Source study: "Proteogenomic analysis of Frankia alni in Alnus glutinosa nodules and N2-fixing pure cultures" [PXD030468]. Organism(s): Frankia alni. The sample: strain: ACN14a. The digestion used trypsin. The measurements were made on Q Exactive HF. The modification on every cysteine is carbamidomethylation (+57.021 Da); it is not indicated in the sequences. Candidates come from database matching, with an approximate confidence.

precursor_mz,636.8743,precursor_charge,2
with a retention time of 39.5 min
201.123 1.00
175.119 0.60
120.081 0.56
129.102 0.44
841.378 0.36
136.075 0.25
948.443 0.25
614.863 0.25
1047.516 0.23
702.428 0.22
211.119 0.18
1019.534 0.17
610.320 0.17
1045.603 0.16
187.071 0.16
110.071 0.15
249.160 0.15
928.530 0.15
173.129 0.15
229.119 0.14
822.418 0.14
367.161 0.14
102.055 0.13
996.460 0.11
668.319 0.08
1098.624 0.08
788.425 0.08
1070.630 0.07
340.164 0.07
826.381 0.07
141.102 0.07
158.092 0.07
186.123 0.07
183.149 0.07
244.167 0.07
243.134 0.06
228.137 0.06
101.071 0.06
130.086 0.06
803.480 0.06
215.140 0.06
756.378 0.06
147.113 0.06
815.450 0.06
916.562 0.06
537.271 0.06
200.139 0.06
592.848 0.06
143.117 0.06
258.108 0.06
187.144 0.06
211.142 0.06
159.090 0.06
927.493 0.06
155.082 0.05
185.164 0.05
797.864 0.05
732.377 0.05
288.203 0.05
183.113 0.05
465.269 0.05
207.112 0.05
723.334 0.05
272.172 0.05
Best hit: ARELTPFIVAR [0.99]
Mods: none | Elemental formula: C58H97N17O15 | Intensity explained: 29% | Cleavages seen: 7 of 10 | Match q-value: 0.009 | Neutral mass: 1271.734 Da | Order taken from the database: A1-R2, P6-F7, V9-A10
Peaks accounted for:
175.119  y1
702.428  y6
803.480  y7
916.562  y8
1045.603  y9
815.450  b7
928.530  b8
1098.624  b10
158.092  y1-NH3
592.848  y10-NH3(2+)
211.119  b2-NH3
340.164  b3-NH3
1070.630  a10
102.055  imm. E
120.081  imm. F